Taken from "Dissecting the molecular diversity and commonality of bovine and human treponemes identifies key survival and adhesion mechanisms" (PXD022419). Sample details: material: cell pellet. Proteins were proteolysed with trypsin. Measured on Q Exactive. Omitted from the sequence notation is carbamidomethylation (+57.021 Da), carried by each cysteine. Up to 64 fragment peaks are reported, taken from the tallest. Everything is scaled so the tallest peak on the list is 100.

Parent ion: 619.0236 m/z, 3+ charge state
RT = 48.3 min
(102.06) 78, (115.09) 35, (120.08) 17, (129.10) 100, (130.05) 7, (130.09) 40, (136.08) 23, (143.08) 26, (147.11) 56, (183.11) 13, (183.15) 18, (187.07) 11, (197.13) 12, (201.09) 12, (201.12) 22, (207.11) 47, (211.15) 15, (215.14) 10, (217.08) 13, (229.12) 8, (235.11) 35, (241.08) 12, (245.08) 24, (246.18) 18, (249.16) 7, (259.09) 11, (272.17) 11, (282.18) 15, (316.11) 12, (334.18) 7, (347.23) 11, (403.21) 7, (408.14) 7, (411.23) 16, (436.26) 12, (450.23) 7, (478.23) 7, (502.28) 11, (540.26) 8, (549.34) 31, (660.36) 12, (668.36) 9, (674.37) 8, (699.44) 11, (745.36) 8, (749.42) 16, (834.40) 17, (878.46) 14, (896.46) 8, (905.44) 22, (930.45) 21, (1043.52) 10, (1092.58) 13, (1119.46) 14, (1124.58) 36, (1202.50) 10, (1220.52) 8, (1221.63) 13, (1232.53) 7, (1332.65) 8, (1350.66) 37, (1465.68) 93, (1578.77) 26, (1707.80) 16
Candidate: LKTTGVVILGQNEVMPR (confidence 0.90)
PTMs: none; Formula: C81H143N23O24S; Calculated monoisotopic mass: 1854.0397 Da; Share of listed intensity explained: 12%; Backbone bonds with an ion: 7 of 16; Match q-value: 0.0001; From protein: CheR methyltransferase, SAM binding domain protein (cheR, A0A0B7GXL6); Residues the ladder does not order: L1-V7, G10-Q11, N12-E13, P16-R17
Ions assigned:
* 102.06 = E immonium
* 930.45 = y8
* 699.44 = b7
* 272.17 = y2
* 502.28 = y4
* 1043.52 = y9
* 745.36 = y6
* 403.21 = y3
Likely also present: EVKPLAEEIDEEERFPSETVK (4+), giving y1 147.11, b2 229.12, y2 246.18, y3 347.23, y6 660.36, b10 1124.58, y11 1350.66, y12 1465.68, y13 1578.77, y14 1707.80